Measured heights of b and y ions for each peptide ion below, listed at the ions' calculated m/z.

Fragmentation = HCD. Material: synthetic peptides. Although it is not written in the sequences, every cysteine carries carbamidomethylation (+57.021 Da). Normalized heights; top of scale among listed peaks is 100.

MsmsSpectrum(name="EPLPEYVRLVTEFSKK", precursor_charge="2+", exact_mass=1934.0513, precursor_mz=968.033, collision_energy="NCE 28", ms2=[
    (147.113, 24, "y(1)"),
    (227.103, 10, "b(2)"),
    (275.208, 13, "y(2)"),
    (340.187, 10, "b(3)"),
    (362.240, 20, "y(3)"),
    (509.308, 22, "y(4)"),
    (798.443, 78, "y(13)^2"),
    (854.985, 26, "y(14)^2"),
    (894.980, 45, "b(15)^2"),
    (903.512, 100, "y(15)^2"),
    (1426.758, 12, "b(12)"),
    (1595.879, 23, "y(13)"),
    (1660.858, 12, "b(14)")
])

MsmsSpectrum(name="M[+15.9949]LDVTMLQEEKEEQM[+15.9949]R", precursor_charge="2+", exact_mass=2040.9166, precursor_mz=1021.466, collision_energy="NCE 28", ms2=[
    (175.119, 19, "y(1)"),
    (261.127, 23, "b(2)"),
    (376.154, 81, "b(3)"),
    (450.213, 27, "y(3)"),
    (475.222, 56, "b(4)"),
    (576.270, 26, "b(5)"),
    (579.255, 22, "y(4)"),
    (707.310, 26, "b(6)"),
    (708.298, 18, "y(5)"),
    (784.358, 28, "y(12)^2"),
    (833.892, 100, "y(13)^2"),
    (836.393, 30, "y(6)"),
    (891.406, 28, "y(14)^2"),
    (948.453, 26, "b(8)"),
    (965.436, 32, "y(7)"),
    (1094.478, 49, "y(8)"),
    (1222.537, 60, "y(9)"),
    (1335.621, 63, "y(10)"),
    (1466.661, 26, "y(11)"),
    (1567.709, 23, "y(12)")
])

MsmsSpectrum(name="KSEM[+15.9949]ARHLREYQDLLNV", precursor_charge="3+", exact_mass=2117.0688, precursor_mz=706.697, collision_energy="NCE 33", ms2=[
    (118.086, 26, "y(1)"),
    (173.092, 15, "b(3)^2"),
    (216.134, 3, "b(2)"),
    (232.129, 52, "y(2)"),
    (345.213, 4, "y(3)"),
    (360.179, 2, "b(6)^2"),
    (563.301, 3, "b(9)^2"),
    (627.822, 4, "b(10)^2"),
    (773.383, 8, "b(12)^2"),
    (830.897, 100, "b(13)^2"),
    (887.439, 50, "b(14)^2"),
    (887.457, 50, "y(14)^2"),
    (943.981, 30, "b(15)^2"),
    (969.493, 50, "b(8)"),
    (993.489, 4, "y(8)"),
    (1001.002, 11, "b(16)^2")
])

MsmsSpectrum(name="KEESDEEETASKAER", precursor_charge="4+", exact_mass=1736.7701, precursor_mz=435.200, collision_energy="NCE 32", ms2=[
    (175.119, 79, "y(1)"),
    (258.145, 34, "b(2)"),
    (295.666, 69, "y(5)^2"),
    (331.185, 73, "y(6)^2"),
    (375.199, 89, "y(3)"),
    (381.709, 85, "y(7)^2"),
    (387.187, 26, "b(3)"),
    (446.230, 51, "y(8)^2"),
    (474.219, 20, "b(4)"),
    (503.294, 46, "y(4)"),
    (589.246, 74, "b(5)"),
    (590.326, 100, "y(5)"),
    (661.363, 53, "y(6)"),
    (718.289, 38, "b(6)"),
    (762.410, 31, "y(7)")
])

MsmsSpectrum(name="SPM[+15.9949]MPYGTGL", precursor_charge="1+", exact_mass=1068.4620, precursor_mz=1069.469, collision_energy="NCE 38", ms2=[
    (185.092, 17, "b(2)"),
    (189.123, 27, "y(2)"),
    (290.171, 10, "y(3)"),
    (332.127, 100, "b(3)"),
    (463.168, 23, "b(4)"),
    (510.256, 13, "y(5)"),
    (560.221, 7, "b(5)"),
    (607.309, 54, "y(6)"),
    (738.349, 7, "y(7)")
])

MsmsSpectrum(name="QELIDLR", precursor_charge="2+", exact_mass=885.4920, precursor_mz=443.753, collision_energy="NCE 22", ms2=[
    (175.119, 6, "y(1)"),
    (258.108, 15, "b(2)"),
    (258.661, 3, "y(4)^2"),
    (288.203, 95, "y(2)"),
    (315.203, 21, "y(5)^2"),
    (371.193, 6, "b(3)"),
    (379.724, 1, "y(6)^2"),
    (403.230, 100, "y(3)"),
    (484.277, 1, "b(4)"),
    (516.314, 45, "y(4)"),
    (599.304, 5, "b(5)"),
    (629.398, 34, "y(5)"),
    (758.441, 4, "y(6)")
])

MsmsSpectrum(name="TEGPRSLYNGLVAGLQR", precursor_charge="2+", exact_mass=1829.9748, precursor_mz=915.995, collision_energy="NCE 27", ms2=[
    (175.119, 11, "y(1)"),
    (541.273, 3, "b(5)"),
    (544.320, 4, "y(5)"),
    (723.912, 3, "y(13)^2"),
    (741.389, 2, "b(7)"),
    (772.439, 2, "y(14)^2"),
    (800.950, 100, "y(15)^2"),
    (828.939, 2, "b(16)^2"),
    (927.537, 4, "y(9)"),
    (1188.601, 4, "b(11)"),
    (1203.684, 3, "y(11)"),
    (1287.669, 7, "b(12)"),
    (1290.716, 5, "y(12)"),
    (1358.706, 3, "b(13)"),
    (1415.728, 4, "b(14)"),
    (1528.812, 3, "b(15)"),
    (1656.870, 6, "b(16)")
])

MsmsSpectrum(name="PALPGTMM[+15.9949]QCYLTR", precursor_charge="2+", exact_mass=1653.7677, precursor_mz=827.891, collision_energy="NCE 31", ms2=[
    (169.097, 72, "b(2)"),
    (175.119, 9, "y(1)"),
    (276.167, 4, "y(2)"),
    (282.181, 19, "b(3)"),
    (379.234, 1, "b(4)"),
    (389.251, 2, "y(3)"),
    (552.314, 2, "y(4)"),
    (687.304, 100, "y(11)^2"),
    (712.345, 8, "y(5)"),
    (743.846, 12, "y(12)^2"),
    (840.403, 8, "y(6)"),
    (987.439, 8, "y(7)"),
    (1118.479, 6, "y(8)"),
    (1219.527, 2, "y(9)"),
    (1276.548, 9, "y(10)"),
    (1373.601, 33, "y(11)")
])

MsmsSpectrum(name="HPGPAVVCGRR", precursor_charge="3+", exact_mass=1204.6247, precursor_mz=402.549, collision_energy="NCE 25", ms2=[
    (175.119, 4, "y(1)"),
    (194.624, 1, "y(3)^2"),
    (235.119, 16, "b(2)"),
    (274.640, 1, "y(4)^2"),
    (292.140, 1, "b(3)"),
    (324.174, 1, "y(5)^2"),
    (373.708, 1, "y(6)^2"),
    (388.242, 1, "y(3)"),
    (409.227, 1, "y(7)^2"),
    (457.753, 9, "y(8)^2"),
    (460.230, 1, "b(5)"),
    (486.264, 37, "y(9)^2"),
    (516.264, 1, "b(10)^2"),
    (534.790, 100, "y(10)^2"),
    (548.272, 1, "y(4)"),
    (559.299, 2, "b(6)"),
    (647.341, 1, "y(5)"),
    (658.367, 1, "b(7)"),
    (746.409, 1, "y(6)")
])

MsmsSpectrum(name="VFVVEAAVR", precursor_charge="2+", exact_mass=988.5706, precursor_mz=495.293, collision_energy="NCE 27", ms2=[
    (175.119, 4, "y(1)"),
    (247.144, 100, "b(2)"),
    (273.156, 1, "y(5)^2"),
    (274.187, 2, "y(2)"),
    (322.690, 3, "y(6)^2"),
    (345.224, 5, "y(3)"),
    (346.213, 27, "b(3)"),
    (372.224, 4, "y(7)^2"),
    (416.262, 20, "y(4)"),
    (445.281, 2, "b(4)"),
    (445.758, 3, "y(8)^2"),
    (545.304, 50, "y(5)"),
    (574.324, 1, "b(5)"),
    (644.373, 82, "y(6)"),
    (716.398, 1, "b(7)"),
    (743.441, 100, "y(7)"),
    (890.509, 12, "y(8)")
])

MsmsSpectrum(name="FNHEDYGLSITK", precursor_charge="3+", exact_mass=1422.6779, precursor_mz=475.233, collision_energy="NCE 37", ms2=[
    (147.113, 32, "y(1)"),
    (181.126, 1, "y(3)^2"),
    (224.642, 1, "y(4)^2"),
    (248.160, 100, "y(2)"),
    (262.119, 1, "b(2)"),
    (264.614, 1, "b(4)^2"),
    (281.184, 1, "y(5)^2"),
    (322.127, 6, "b(5)^2"),
    (361.245, 17, "y(3)"),
    (399.178, 19, "b(3)"),
    (432.170, 1, "b(7)^2"),
    (448.277, 61, "y(4)"),
    (528.220, 10, "b(4)"),
    (561.361, 11, "y(5)"),
    (581.791, 1, "y(10)^2"),
    (618.382, 24, "y(6)"),
    (638.812, 1, "y(11)^2"),
    (643.247, 25, "b(5)"),
    (781.445, 2, "y(7)"),
    (806.310, 3, "b(6)"),
    (863.332, 11, "b(7)"),
    (896.472, 1, "y(8)"),
    (976.416, 1, "b(8)"),
    (1025.515, 1, "y(9)"),
    (1063.448, 1, "b(9)")
])

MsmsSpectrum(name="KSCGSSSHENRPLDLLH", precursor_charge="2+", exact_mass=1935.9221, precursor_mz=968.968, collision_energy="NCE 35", ms2=[
    (156.077, 100, "y(1)"),
    (216.134, 2, "b(2)"),
    (269.161, 19, "y(2)"),
    (382.245, 12, "y(3)"),
    (497.272, 3, "y(4)"),
    (607.250, 4, "b(6)"),
    (694.282, 3, "b(7)"),
    (707.409, 6, "y(6)"),
    (778.350, 31, "b(14)^2"),
    (831.341, 4, "b(8)"),
    (834.892, 16, "b(15)^2"),
    (861.405, 6, "y(15)^2"),
    (863.510, 4, "y(7)"),
    (891.434, 19, "b(16)^2"),
    (904.921, 10, "y(16)^2"),
    (977.553, 11, "y(8)"),
    (1106.595, 9, "y(9)"),
    (1230.528, 4, "b(11)"),
    (1243.654, 5, "y(10)"),
    (1330.686, 3, "y(11)")
])

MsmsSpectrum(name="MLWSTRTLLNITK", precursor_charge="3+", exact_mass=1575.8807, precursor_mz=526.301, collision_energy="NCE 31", ms2=[
    (147.113, 6, "y(1)"),
    (245.132, 10, "b(2)"),
    (248.160, 13, "y(2)"),
    (361.245, 2, "y(3)"),
    (431.211, 1, "b(3)"),
    (475.287, 2, "y(4)"),
    (479.806, 1, "y(8)^2"),
    (530.330, 3, "y(9)^2"),
    (573.846, 24, "y(10)^2"),
    (588.372, 1, "y(5)"),
    (666.885, 100, "y(11)^2"),
    (723.427, 31, "y(12)^2"),
    (802.503, 1, "y(7)"),
    (989.524, 1, "b(8)")
])

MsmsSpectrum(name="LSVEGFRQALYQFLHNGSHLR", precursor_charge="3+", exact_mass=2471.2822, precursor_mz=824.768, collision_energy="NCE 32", ms2=[
    (175.119, 43, "y(1)"),
    (201.123, 34, "b(2)"),
    (410.712, 41, "y(7)^2"),
    (569.315, 23, "y(5)"),
    (683.358, 86, "y(6)"),
    (696.867, 28, "b(12)^2"),
    (820.417, 100, "y(7)"),
    (933.501, 43, "y(8)"),
    (988.521, 48, "b(9)"),
    (1022.535, 44, "y(17)^2"),
    (1080.570, 20, "y(9)"),
    (1087.056, 42, "y(18)^2"),
    (1101.605, 52, "b(10)"),
    (1136.590, 34, "y(19)^2"),
    (1180.106, 22, "y(20)^2"),
    (1208.628, 25, "y(10)"),
    (1264.668, 25, "b(11)"),
    (1652.880, 26, "b(14)")
])